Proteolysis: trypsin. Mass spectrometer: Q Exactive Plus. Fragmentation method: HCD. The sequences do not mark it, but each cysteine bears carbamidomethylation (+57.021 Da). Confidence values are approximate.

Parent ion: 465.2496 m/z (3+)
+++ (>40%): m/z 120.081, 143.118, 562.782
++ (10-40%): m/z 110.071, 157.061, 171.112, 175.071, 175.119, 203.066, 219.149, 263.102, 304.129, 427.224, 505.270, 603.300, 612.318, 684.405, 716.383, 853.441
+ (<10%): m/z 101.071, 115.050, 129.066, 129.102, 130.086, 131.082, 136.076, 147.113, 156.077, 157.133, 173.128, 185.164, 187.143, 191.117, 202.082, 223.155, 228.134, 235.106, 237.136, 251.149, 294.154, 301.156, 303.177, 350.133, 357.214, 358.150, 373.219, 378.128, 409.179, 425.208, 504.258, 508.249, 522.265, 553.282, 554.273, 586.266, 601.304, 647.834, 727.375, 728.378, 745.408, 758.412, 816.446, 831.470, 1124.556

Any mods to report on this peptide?
Yes. On the peptide: deamidation on N4.

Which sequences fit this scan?
VAVN(deam)GVHLHYQR
Confidence: very high
Could also be: none in contention

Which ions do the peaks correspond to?
143.118 -> a2 | 562.782 -> y9++ | 603.300 -> y4 | 110.071 -> imm H | 716.383 -> y5 | 171.112 -> b2 | 427.224 -> y6++ | 175.119 -> y1 | 505.270 -> y8++ | 853.441 -> y6 | 612.318 -> y10++ | 1124.556 -> y9 | 136.076 -> imm Y | 554.273 -> y9-NH3++ | 251.149 -> int HL | 409.179 -> int N(deam)GVH | 647.834 -> y11++ | 101.071 -> imm Q | 601.304 -> b11-H2O++ | 303.177 -> y2 | 223.155 -> int HL-CO | 237.136 -> int VH | 294.154 -> int GVH

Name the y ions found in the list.
y1, y2, y4, y5, y6, y8, y9, y10 and y11.

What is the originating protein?
Serine hydrolase BPHL (Bphl, Q8R164), residues 44 to 55.